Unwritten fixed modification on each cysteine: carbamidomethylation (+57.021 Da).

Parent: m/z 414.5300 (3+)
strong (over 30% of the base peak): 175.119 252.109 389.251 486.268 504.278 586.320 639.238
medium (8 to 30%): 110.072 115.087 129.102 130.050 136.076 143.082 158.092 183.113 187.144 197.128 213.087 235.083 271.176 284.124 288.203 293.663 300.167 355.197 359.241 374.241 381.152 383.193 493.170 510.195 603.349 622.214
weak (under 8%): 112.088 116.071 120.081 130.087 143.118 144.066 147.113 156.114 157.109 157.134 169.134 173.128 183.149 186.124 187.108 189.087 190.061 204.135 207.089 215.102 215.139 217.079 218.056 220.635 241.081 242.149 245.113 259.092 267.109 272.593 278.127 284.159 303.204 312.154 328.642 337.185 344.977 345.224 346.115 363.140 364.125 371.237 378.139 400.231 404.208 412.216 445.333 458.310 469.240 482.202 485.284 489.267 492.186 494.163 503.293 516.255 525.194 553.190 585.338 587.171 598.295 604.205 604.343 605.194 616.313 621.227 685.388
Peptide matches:
1. NHEEEVN[+0.9840]TLR: 0.99
Mods: deamidation on N7
Theoretical neutral mass: 1240.5684 Da
Mass error: -0.2 ppm
Bonds covered: 8 of 9
Neutral mass: 1240.568 Da
Peaks accounted for:
- immonium H, 110.07
- immonium R-NH3, 112.09
- y1-H2O, 157.11
- y1-NH3, 158.09
- y1, 175.12
- y3-H2O^2, 186.12
- int VN[+0.9840]-CO, 187.11
- int TL-CO, 187.14
- int TL-H2O, 197.13
- int VN[+0.9840], 215.10
- int TL, 215.14
- b2-NH3, 235.08
- int EE-H2O, 241.08
- b2, 252.11
- int EE, 259.09
- int HE, 267.11
- y2-NH3, 271.18
- y2, 288.20
- y5-NH3^2, 293.66
- b3-H2O, 363.14
- b3-NH3, 364.13
- y3-H2O, 371.24
- b3, 381.15
- y3, 389.25
- a4, 482.20
- y4-H2O, 486.27
- b4-H2O, 492.19
- b4-NH3, 493.17
- y4, 504.28
- b4, 510.20
- int HEEE, 525.19
- y5-H2O, 585.34
- y5-NH3, 586.32
- y5, 603.35
- b5-H2O, 621.23
- b5-NH3, 622.21
- b5, 639.24

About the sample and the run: organism=Homo sapiens. The proteins had been digested by trypsin. MS2 fragmentation method: HCD.